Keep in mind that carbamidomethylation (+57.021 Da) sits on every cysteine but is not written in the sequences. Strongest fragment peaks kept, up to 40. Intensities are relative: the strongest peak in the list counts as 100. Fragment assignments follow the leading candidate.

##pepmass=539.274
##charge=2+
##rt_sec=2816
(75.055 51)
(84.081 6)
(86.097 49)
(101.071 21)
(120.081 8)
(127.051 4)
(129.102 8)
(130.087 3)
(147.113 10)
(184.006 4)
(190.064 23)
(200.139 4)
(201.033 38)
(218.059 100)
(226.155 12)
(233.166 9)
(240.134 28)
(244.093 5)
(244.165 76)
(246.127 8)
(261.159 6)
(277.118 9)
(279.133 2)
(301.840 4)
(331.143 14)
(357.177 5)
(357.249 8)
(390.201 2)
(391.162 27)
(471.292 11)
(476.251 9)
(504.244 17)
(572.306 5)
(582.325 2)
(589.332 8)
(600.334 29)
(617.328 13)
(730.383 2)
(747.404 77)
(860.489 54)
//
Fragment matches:
y1+	147.113
y2+	244.165
y3+	357.249
y4+	471.292
y5+	600.334
y6+	747.404
y7+	860.489
b2+	218.059
b3+	331.143
y1-H2O+	129.102
y1-NH3+	130.087
y2-H2O+	226.155
y5-H2O+	582.325
y6-NH3+	730.383
a2+	190.064
internal-LF-CO	233.166
internal-EN	244.093
internal-LF	261.159
internal-FE	277.118
internal-ENL	357.177
internal-LFE	390.201
internal-FEN	391.162
internal-LFEN	504.244
imm K-NH3	84.081
imm L/I	86.097
imm F	120.081
Best hit: GCLFENLPK (0.99)
Matched intensity: 74%
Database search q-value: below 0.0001
Stretches of unproven order: G1-C2

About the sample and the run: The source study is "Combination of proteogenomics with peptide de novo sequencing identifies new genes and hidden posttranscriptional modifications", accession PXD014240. Source organism: Sordaria macrospora. Recorded for this sample: strain: R19027 (wild type); genotype: wild type; genome: PRJNA391581; material: mycelium; time: 7 days; medium: BMM liquid medium; method: trypsin digestion, pH 8. Peptides were generated by digestion with trypsin.